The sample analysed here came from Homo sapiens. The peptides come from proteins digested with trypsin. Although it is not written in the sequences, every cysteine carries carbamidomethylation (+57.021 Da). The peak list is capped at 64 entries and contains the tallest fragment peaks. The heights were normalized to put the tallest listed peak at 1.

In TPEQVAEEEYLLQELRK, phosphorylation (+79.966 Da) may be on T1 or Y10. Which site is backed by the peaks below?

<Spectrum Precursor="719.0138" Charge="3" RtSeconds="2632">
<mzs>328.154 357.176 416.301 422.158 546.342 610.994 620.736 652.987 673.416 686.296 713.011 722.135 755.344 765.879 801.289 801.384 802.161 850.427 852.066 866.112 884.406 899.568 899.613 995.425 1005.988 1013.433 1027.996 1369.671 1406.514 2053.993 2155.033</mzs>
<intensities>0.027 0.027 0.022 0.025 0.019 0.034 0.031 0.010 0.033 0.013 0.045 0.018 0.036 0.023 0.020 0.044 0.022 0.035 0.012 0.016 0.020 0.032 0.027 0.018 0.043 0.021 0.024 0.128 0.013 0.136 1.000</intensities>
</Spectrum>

The signal assigned to b7 at 755.344, y13++ at 850.427 and y16 at 2053.993 is compatible with Y10 and not with T1. The peptide is TPEQVAEEEY(ph)LLQELRK; the site is Y10.

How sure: 99%
Peaks accounted for:
  416.301 y3
  673.416 y5
  899.568 y7
  850.427 y13++
  652.987 y15+++
  2053.993 y16
  328.154 b3
  755.344 b7
  884.406 b8
  1013.433 b9
  995.425 b9-H2O
  713.011 p-H2O+++
  2155.033 p